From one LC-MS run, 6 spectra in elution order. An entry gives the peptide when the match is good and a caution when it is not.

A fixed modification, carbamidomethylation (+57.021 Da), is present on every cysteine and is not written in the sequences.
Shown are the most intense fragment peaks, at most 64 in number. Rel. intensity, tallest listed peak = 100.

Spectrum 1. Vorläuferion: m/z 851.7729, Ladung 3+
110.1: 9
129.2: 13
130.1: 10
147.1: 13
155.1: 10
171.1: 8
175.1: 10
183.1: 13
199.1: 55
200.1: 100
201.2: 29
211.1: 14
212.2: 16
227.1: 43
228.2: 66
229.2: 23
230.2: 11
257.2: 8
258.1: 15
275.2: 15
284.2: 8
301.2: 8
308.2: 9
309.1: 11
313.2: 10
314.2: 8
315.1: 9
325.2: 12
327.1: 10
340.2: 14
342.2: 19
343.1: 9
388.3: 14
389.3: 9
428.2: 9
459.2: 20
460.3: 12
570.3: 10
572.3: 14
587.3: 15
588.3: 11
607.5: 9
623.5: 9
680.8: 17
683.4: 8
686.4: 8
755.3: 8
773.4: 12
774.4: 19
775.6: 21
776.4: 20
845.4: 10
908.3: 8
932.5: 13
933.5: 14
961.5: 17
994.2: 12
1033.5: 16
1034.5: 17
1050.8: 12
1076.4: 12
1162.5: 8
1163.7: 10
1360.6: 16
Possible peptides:
#1 ILPELGDDKAISSHDSSTNGLINR at M+1: confident
Identified fragments:
110.1: 9 imm(H)
129.2: 13 ?
130.1: 10 ?
147.1: 13 ?
155.1: 10 ?
171.1: 8 ?
175.1: 10 y1
183.1: 13 ?
199.1: 55 a2
200.1: 100 ?
201.2: 29 ?
211.1: 14 ?
212.2: 16 ?
227.1: 43 b2
228.2: 66 ?
229.2: 23 ?
230.2: 11 ?
257.2: 8 ?
258.1: 15 y4++
275.2: 15 ?
284.2: 8 ?
301.2: 8 ?
308.2: 9 ?
309.1: 11 ?
313.2: 10 ?
314.2: 8 ?
315.1: 9 ?
325.2: 12 ?
327.1: 10 ?
340.2: 14 ?
342.2: 19 ?
343.1: 9 ?
388.3: 14 ?
389.3: 9 ?
428.2: 9 ?
459.2: 20 ?
460.3: 12 ?
570.3: 10 ?
572.3: 14 y5
587.3: 15 ?
588.3: 11 ?
607.5: 9 y11++
623.5: 9 b6
680.8: 17 ?
683.4: 8 ?
686.4: 8 y6
755.3: 8 b22+++
773.4: 12 ?
774.4: 19 ?
775.6: 21 ?
776.4: 20 ?
845.4: 10 ?
908.3: 8 y17++
932.5: 13 ?
933.5: 14 ?
961.5: 17 y9
994.2: 12 y19++
1033.5: 16 ?
1034.5: 17 b10-H2O
1050.8: 12 y20++
1076.4: 12 y10
1162.5: 8 ?
1163.7: 10 y22++
1360.6: 16 ?

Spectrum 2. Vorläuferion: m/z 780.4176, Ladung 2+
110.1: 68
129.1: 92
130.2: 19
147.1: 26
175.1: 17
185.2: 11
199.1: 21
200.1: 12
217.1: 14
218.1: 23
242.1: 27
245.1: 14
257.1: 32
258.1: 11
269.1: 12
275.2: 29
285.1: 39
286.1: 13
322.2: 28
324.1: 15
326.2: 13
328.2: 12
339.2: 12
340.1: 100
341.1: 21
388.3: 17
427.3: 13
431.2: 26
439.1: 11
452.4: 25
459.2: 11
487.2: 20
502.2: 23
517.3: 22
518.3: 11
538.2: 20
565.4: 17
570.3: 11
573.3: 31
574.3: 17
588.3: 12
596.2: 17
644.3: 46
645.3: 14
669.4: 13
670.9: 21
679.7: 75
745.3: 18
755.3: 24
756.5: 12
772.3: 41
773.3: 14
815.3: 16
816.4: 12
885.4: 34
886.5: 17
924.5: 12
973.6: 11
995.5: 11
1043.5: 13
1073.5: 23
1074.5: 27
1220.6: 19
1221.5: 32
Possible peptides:
#1 AMHFTNLLDELKK: confident
Identified fragments:
110.1: 68 imm(H)
129.1: 92 y1-H2O
130.2: 19 ?
147.1: 26 y1
175.1: 17 a2
185.2: 11 ?
199.1: 21 ?
200.1: 12 ?
217.1: 14 ?
218.1: 23 ?
242.1: 27 ?
245.1: 14 ?
257.1: 32 y2-H2O
258.1: 11 ?
269.1: 12 ?
275.2: 29 y2
285.1: 39 ?
286.1: 13 ?
322.2: 28 b3-H2O
324.1: 15 ?
326.2: 13 ?
328.2: 12 ?
339.2: 12 ?
340.1: 100 b3
341.1: 21 ?
388.3: 17 y3
427.3: 13 ?
431.2: 26 ?
439.1: 11 ?
452.4: 25 ?
459.2: 11 a4
487.2: 20 b4
502.2: 23 ?
517.3: 22 y4
518.3: 11 ?
538.2: 20 ?
565.4: 17 ?
570.3: 11 b5-H2O
573.3: 31 ?
574.3: 17 ?
588.3: 12 b5
596.2: 17 ?
644.3: 46 ?
645.3: 14 ?
669.4: 13 ?
670.9: 21 ?
679.7: 75 y11++
745.3: 18 y6
755.3: 24 ?
756.5: 12 ?
772.3: 41 prec-NH3++
773.3: 14 ?
815.3: 16 b7
816.4: 12 ?
885.4: 34 ?
886.5: 17 ?
924.5: 12 ?
973.6: 11 ?
995.5: 11 ?
1043.5: 13 b9
1073.5: 23 y9
1074.5: 27 ?
1220.6: 19 y10
1221.5: 32 ?

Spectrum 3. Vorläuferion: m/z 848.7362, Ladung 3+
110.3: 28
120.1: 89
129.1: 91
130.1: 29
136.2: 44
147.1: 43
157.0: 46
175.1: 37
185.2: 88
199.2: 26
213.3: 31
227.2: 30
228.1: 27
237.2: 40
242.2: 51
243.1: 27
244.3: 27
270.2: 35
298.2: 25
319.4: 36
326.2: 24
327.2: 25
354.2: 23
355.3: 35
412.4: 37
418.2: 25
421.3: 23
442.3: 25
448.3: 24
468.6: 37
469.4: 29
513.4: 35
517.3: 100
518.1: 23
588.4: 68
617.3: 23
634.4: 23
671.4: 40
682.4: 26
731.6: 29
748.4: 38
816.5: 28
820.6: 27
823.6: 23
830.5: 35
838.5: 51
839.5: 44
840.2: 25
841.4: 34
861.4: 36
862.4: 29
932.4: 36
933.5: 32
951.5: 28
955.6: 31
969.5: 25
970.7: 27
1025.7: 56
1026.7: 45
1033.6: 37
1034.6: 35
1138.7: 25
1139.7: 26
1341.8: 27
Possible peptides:
#1 NLNDTNFNRMWEYNNRGLGSK at M+1: tentative
#2 NSGHSFSQTPSASFHGAGGGWGRPR at M+2: doubtful
Identified fragments (first sequence):
110.3: 28 ?
120.1: 89 imm(F)
129.1: 91 y1-H2O
130.1: 29 ?
136.2: 44 imm(Y)
147.1: 43 y1
157.0: 46 ?
175.1: 37 ?
185.2: 88 ?
199.2: 26 ?
213.3: 31 ?
227.2: 30 ?
228.1: 27 ?
237.2: 40 ?
242.2: 51 ?
243.1: 27 ?
244.3: 27 ?
270.2: 35 ?
298.2: 25 ?
319.4: 36 ?
326.2: 24 ?
327.2: 25 ?
354.2: 23 ?
355.3: 35 ?
412.4: 37 ?
418.2: 25 ?
421.3: 23 ?
442.3: 25 ?
448.3: 24 ?
468.6: 37 ?
469.4: 29 ?
513.4: 35 ?
517.3: 100 ?
518.1: 23 ?
588.4: 68 ?
617.3: 23 y6
634.4: 23 ?
671.4: 40 ?
682.4: 26 ?
731.6: 29 y7
748.4: 38 ?
816.5: 28 ?
820.6: 27 ?
823.6: 23 ?
830.5: 35 ?
838.5: 51 ?
839.5: 44 ?
840.2: 25 ?
841.4: 34 ?
861.4: 36 ?
862.4: 29 ?
932.4: 36 ?
933.5: 32 ?
951.5: 28 ?
955.6: 31 ?
969.5: 25 ?
970.7: 27 ?
1025.7: 56 ?
1026.7: 45 ?
1033.6: 37 ?
1034.6: 35 ?
1138.7: 25 ?
1139.7: 26 ?
1341.8: 27 ?

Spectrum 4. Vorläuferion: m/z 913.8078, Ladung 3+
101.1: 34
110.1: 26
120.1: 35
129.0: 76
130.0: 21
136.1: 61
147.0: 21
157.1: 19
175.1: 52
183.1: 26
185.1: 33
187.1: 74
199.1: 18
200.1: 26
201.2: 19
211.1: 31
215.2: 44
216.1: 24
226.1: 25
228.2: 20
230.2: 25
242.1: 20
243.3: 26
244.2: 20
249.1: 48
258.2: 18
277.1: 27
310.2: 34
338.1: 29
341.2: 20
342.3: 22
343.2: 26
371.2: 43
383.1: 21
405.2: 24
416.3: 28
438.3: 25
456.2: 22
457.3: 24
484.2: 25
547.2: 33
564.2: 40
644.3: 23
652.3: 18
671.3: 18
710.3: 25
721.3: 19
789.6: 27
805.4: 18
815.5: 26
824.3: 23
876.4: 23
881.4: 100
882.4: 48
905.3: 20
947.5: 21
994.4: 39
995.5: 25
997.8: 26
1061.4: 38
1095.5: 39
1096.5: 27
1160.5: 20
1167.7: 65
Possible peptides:
#1 MTKPIVFSGAQPSGELTIGNYMGALR at M+1: fairly confident
Identified fragments:
101.1: 34 ?
110.1: 26 ?
120.1: 35 imm(F)
129.0: 76 ?
130.0: 21 ?
136.1: 61 imm(Y)
147.0: 21 ?
157.1: 19 y1-H2O
175.1: 52 y1
183.1: 26 ?
185.1: 33 ?
187.1: 74 ?
199.1: 18 ?
200.1: 26 ?
201.2: 19 ?
211.1: 31 ?
215.2: 44 ?
216.1: 24 ?
226.1: 25 ?
228.2: 20 ?
230.2: 25 ?
242.1: 20 ?
243.3: 26 ?
244.2: 20 ?
249.1: 48 ?
258.2: 18 ?
277.1: 27 ?
310.2: 34 ?
338.1: 29 ?
341.2: 20 y3-H2O
342.3: 22 ?
343.2: 26 b3-H2O
371.2: 43 ?
383.1: 21 ?
405.2: 24 ?
416.3: 28 y4
438.3: 25 ?
456.2: 22 ?
457.3: 24 ?
484.2: 25 ?
547.2: 33 y5
564.2: 40 ?
644.3: 23 ?
652.3: 18 b6-H2O
671.3: 18 ?
710.3: 25 y6
721.3: 19 ?
789.6: 27 ?
805.4: 18 ?
815.5: 26 ?
824.3: 23 y7
876.4: 23 a8
881.4: 100 y8
882.4: 48 y8 isotope
905.3: 20 ?
947.5: 21 ?
994.4: 39 y9
995.5: 25 y9 isotope
997.8: 26 ?
1061.4: 38 ?
1095.5: 39 y10
1096.5: 27 ?
1160.5: 20 b11
1167.7: 65 ?

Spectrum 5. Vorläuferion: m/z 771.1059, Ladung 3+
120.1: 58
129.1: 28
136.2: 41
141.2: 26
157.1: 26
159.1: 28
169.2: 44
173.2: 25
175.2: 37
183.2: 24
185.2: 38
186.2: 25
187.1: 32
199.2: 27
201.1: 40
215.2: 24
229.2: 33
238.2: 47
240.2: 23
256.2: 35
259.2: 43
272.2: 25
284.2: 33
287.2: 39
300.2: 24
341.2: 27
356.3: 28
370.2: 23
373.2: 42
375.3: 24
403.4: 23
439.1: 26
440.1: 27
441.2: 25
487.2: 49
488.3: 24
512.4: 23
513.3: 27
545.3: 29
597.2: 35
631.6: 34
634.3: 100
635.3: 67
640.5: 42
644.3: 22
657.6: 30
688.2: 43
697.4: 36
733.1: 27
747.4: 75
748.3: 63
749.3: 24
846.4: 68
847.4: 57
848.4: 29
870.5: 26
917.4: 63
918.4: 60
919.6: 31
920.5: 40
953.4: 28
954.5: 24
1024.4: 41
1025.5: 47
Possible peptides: unassigned

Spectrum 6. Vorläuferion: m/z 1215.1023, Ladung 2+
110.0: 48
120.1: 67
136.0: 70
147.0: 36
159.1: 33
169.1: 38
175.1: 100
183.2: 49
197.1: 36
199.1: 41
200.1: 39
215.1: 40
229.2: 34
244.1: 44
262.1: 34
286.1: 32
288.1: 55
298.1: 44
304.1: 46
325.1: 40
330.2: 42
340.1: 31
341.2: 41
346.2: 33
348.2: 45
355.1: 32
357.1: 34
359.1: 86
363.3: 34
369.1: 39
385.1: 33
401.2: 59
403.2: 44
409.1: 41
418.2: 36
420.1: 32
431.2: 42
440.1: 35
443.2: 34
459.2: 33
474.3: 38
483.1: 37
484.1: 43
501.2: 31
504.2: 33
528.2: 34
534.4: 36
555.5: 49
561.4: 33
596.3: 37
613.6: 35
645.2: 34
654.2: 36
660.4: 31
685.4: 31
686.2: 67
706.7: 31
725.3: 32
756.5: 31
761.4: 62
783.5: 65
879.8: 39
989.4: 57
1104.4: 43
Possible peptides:
#1 VDMIIACQERNSEQTTIPAPR: tentative
#2 LSFMTQTTLSVDDTSDVIDALR at M+1: doubtful
Identified fragments (first sequence):
110.0: 48 ?
120.1: 67 ?
136.0: 70 ?
147.0: 36 ?
159.1: 33 ?
169.1: 38 ?
175.1: 100 y1
183.2: 49 ?
197.1: 36 b2-H2O
199.1: 41 ?
200.1: 39 ?
215.1: 40 b2
229.2: 34 ?
244.1: 44 ?
262.1: 34 ?
286.1: 32 ?
288.1: 55 ?
298.1: 44 ?
304.1: 46 ?
325.1: 40 ?
330.2: 42 ?
340.1: 31 ?
341.2: 41 ?
346.2: 33 b3
348.2: 45 ?
355.1: 32 ?
357.1: 34 ?
359.1: 86 ?
363.3: 34 ?
369.1: 39 ?
385.1: 33 ?
401.2: 59 ?
403.2: 44 ?
409.1: 41 ?
418.2: 36 ?
420.1: 32 ?
431.2: 42 ?
440.1: 35 y4
443.2: 34 ?
459.2: 33 b4
474.3: 38 ?
483.1: 37 ?
484.1: 43 ?
501.2: 31 ?
504.2: 33 ?
528.2: 34 ?
534.4: 36 ?
555.5: 49 ?
561.4: 33 ?
596.3: 37 ?
613.6: 35 ?
645.2: 34 ?
654.2: 36 ?
660.4: 31 ?
685.4: 31 y12++
686.2: 67 ?
706.7: 31 ?
725.3: 32 ?
756.5: 31 ?
761.4: 62 ?
783.5: 65 ?
879.8: 39 ?
989.4: 57 ?
1104.4: 43 ?

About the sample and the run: Organism: Salmonella phage SPN3US. Conditions of this sample: material: cells; medium: M9CA medium with glucose. Protein cleavage by trypsin. Measured on Orbitrap Fusion Lumos. The fragment scans are low resolution (about ±0.5 m/z).